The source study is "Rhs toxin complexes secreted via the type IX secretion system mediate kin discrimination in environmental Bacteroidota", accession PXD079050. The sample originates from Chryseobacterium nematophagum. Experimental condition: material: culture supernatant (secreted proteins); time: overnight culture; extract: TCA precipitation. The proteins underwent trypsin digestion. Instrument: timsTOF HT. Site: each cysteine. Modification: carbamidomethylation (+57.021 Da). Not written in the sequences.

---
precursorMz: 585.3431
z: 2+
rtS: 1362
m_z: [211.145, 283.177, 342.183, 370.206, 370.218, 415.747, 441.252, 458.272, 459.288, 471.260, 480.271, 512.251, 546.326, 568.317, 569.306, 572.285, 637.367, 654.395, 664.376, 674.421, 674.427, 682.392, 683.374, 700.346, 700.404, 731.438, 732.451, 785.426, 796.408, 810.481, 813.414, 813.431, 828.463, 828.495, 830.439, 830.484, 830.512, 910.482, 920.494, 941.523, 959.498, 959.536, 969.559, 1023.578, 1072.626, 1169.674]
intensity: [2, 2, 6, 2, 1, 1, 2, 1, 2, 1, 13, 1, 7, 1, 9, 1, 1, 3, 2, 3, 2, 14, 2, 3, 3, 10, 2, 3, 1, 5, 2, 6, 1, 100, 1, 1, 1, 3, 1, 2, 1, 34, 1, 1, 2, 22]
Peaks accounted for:
211.145 → b2
283.177 → internal PGK
342.183 → b3
459.288 → y4
471.260 → y9-H2O++
480.271 → y9++
546.326 → y5
569.306 → internal PGKSAQ
674.421 → y6
731.438 → y7
810.481 → y8-H2O
828.495 → y8
910.482 → b9
941.523 → y9-H2O
959.536 → y9
1023.578 → b10
1072.626 → y10
1169.674 → prec
Ranking:
1. PIMPGKSAQIK, confident
Modifications: none
Mass error: +6.7 ppm
Explained intensity: 79%
Backbone bonds with an ion: 9 of 10
Neutral mass: 1168.672 Da